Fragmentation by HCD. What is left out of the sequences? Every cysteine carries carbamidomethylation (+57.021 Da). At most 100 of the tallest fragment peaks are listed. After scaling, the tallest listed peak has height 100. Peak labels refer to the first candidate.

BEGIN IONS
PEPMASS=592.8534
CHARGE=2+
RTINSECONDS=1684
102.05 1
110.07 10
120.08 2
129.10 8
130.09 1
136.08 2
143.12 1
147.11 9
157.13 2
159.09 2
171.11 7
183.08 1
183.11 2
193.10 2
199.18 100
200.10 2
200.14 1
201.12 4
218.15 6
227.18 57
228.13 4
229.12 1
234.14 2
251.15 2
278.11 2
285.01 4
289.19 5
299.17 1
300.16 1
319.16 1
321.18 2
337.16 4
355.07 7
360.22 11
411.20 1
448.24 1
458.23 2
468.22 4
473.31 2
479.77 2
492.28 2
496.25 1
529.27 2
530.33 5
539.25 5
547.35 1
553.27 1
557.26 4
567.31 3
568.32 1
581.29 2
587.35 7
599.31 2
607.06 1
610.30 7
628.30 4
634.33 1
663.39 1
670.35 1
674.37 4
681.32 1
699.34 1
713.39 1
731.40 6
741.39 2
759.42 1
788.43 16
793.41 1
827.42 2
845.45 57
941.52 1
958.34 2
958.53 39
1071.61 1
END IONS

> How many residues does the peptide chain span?
Peptide length = 14 residues.

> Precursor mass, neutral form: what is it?
1183.692 Da = 2 × (m/z − 1.00728).

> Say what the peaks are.
129.10: y1-H2O
130.09: y1-NH3
143.12: int. IG-CO
147.11: y1
171.11: int. IG
199.18: a2
200.14: y2-H2O
201.12: y2-NH3
218.15: y2
227.18: b2
228.13: int. IGG
289.19: y3
299.17: int. GGLA
360.22: y4
473.31: y5
479.77: y12++
530.33: y6
587.35: y7
713.39: y9-H2O
731.40: y9
788.43: y10
845.45: y11
958.53: y12
1071.61: y13

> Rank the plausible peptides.
IIIGGGSGGLAAAK
Match probability: 99%

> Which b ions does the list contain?
b2.

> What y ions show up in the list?
y1, y2, y3, y4, y5, y6, y7, y9, y10, y11, y12 and y13.

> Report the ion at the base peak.
The peak at m/z 199.18 comes from a2, that is, the first 2 residues (II), charge 1+, minus CO.

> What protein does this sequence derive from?
Thioredoxin reductase 1, cytoplasmic (TXNRD1, Q16881), residues 166 to 179.